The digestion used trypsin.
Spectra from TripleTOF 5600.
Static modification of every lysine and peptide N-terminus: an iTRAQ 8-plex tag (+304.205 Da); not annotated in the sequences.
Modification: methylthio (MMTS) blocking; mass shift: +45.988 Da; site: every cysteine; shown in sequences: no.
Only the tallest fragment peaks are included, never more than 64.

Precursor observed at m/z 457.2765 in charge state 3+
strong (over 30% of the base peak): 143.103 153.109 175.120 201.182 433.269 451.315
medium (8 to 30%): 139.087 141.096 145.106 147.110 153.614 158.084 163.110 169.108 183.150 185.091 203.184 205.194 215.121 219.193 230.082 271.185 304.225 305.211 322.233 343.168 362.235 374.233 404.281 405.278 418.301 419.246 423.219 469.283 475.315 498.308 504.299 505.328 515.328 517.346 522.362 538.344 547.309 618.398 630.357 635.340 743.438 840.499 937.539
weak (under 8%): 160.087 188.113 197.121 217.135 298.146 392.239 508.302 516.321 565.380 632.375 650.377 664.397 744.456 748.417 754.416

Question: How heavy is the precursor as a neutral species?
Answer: Applying (m/z − 1.00728) × 3 yields 1368.808 Da.

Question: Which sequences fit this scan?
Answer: QPPIDNIIR (0.99)

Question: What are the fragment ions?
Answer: 433.269 -> b1; 175.120 -> y1; 630.357 -> y5; 840.499 -> y7; 515.328 -> y4; 305.211 -> cleaved tag; 743.438 -> y6; 469.283 -> y8 2+; 405.278 -> a1; 937.539 -> y8; 498.308 -> y4-NH3

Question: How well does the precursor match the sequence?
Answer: m/z (calc) = 457.2750; error = +3.3 ppm.

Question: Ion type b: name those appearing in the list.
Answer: b1.